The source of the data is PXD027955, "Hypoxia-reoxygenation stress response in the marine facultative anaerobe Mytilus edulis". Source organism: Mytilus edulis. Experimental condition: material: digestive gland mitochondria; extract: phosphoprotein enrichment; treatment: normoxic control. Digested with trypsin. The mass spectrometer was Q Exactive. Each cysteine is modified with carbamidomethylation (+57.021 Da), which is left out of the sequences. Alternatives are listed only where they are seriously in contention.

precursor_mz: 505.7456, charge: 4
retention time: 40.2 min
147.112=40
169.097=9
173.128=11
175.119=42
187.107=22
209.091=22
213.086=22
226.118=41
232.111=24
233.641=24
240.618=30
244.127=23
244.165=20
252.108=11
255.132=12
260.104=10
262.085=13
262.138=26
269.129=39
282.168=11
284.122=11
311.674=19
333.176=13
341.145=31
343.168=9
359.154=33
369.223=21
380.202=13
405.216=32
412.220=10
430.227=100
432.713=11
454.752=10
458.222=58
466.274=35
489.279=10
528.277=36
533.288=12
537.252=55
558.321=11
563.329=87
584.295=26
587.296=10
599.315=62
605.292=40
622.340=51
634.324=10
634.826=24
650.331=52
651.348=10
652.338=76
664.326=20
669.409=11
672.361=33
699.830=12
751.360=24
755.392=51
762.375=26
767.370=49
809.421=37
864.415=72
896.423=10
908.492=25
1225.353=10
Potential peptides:
1. DKDVFM[+15.9949]TCVVHNKPADK | 0.99
Modified residues: oxidation on M6
Formula: C86H138N24O28S2
Theoretical neutral mass: 2018.9554 Da
Precursor mass error: -1.0 ppm
Intensity explained: 36%
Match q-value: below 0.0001
Neutral mass: 2018.953 Da
Order not shown by the fragments: D1-K2, C8-V9
Fragment annotation:
| m/z | ion |
|---|---|
| 430.227 | y4 |
| 458.222 | b4 |
| 226.118 | b2-H2O |
| 605.292 | b5 |
| 147.112 | y1 |
| 809.421 | y7 |
| 672.361 | y6 |
| 359.154 | b3 |
| 405.216 | y7++ |
| 341.145 | b3-H2O |
| 262.138 | y2 |
| 584.295 | y10++ |
| 908.492 | y8 |
| 634.826 | y11++ |
| 244.127 | b2 |
| 333.176 | y3 |
| 380.202 | int(HNK) |
| 699.830 | y12-NH3++ |
| 284.122 | int(PAD) |
| 558.321 | y5 |
| 454.752 | y8++ |
| 412.220 | y4-H2O |